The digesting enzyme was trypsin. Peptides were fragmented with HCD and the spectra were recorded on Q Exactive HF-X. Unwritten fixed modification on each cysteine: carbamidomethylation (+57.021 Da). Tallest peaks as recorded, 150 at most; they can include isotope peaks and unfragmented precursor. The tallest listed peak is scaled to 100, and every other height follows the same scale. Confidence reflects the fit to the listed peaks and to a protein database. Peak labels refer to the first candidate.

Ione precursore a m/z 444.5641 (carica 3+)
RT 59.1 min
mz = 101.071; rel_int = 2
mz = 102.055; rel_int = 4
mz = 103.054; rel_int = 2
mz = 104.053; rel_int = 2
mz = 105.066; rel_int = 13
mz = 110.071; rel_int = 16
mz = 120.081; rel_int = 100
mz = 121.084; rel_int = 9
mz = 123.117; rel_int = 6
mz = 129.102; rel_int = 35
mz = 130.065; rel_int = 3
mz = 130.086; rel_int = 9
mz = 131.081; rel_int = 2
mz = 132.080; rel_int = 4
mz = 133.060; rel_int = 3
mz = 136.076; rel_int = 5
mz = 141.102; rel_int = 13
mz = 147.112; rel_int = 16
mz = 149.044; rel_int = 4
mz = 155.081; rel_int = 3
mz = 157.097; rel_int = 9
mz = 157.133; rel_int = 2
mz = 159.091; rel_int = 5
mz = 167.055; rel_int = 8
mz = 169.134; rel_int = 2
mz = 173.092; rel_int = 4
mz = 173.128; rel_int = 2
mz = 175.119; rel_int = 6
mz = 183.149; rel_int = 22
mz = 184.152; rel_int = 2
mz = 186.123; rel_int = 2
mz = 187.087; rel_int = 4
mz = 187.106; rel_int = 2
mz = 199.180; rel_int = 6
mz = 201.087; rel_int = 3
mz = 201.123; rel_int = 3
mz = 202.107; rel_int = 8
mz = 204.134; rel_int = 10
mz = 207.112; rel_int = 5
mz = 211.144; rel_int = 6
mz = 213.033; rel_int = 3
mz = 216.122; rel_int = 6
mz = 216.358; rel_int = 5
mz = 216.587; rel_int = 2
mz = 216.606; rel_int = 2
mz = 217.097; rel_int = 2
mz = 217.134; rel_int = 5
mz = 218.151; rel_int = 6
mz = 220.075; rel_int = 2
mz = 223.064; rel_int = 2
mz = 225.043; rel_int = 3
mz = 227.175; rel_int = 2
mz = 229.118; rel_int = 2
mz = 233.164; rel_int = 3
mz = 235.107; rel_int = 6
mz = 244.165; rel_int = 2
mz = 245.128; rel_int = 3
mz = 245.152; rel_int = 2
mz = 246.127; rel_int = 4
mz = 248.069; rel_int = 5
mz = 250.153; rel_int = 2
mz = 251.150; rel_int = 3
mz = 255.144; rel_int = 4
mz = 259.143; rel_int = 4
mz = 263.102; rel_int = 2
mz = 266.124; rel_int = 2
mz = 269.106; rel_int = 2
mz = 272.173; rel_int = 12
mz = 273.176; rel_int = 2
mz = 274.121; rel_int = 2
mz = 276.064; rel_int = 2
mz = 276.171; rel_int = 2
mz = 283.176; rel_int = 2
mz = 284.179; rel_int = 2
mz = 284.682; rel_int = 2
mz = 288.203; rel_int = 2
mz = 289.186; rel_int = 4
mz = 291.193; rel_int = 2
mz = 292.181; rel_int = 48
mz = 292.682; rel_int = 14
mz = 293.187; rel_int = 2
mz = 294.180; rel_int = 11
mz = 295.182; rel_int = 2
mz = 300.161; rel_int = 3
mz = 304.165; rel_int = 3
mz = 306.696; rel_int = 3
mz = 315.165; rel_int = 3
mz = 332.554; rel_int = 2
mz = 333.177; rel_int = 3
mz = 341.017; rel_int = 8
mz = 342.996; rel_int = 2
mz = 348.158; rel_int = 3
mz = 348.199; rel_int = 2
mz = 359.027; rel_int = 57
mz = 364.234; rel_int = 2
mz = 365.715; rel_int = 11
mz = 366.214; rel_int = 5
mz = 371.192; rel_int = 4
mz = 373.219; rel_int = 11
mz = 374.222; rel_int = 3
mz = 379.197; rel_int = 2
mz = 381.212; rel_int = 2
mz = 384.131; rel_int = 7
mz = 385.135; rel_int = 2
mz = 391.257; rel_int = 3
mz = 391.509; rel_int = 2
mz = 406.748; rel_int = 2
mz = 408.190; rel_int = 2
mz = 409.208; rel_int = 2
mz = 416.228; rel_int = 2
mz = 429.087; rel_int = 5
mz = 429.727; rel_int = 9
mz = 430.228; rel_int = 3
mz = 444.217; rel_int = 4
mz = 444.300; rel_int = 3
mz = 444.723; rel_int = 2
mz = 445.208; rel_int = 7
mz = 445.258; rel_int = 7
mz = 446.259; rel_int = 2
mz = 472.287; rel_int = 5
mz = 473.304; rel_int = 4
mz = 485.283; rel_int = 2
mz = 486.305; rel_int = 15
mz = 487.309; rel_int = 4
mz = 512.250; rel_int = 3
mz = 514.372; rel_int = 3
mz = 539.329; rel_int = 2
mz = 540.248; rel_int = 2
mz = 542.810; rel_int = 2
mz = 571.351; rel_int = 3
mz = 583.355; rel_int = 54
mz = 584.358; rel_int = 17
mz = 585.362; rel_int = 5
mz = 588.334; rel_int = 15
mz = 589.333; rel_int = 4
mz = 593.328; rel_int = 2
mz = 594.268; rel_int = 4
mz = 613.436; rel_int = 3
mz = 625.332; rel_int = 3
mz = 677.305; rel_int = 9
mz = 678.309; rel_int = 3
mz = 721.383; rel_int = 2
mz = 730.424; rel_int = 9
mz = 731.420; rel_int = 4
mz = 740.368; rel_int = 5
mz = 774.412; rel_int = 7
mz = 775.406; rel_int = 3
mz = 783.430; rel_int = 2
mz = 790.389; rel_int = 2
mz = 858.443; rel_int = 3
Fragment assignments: y1 at 147.11, y2 at 204.13, y3 at 333.18, y5 at 593.33, y6 at 721.38, y7 at 858.44, y7^2 at 429.73, y9^2 at 542.81, b2 at 248.07, y1-H2O at 129.10, y1-NH3 at 130.09, y2-H2O at 186.12, y2-NH3 at 187.11, y3-H2O at 315.17, a2 at 220.08, internal-LLH at 364.23, immonium Q at 101.07, immonium E at 102.06, immonium H at 110.07, immonium F at 120.08, immonium F 13C at 121.08, y7^2 13C at 430.23
Interpretation: SCLLHQFIEGK (99%)
Chemical formula: C59H94N16O17S
Theoretical neutral mass: 1330.6704 Da
Precursor mass error: +0.1 ppm
Intensity explained: 25%
Bond coverage: 7 of 10
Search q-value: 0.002
Stretches of unproven order: S1-C2, F7-I8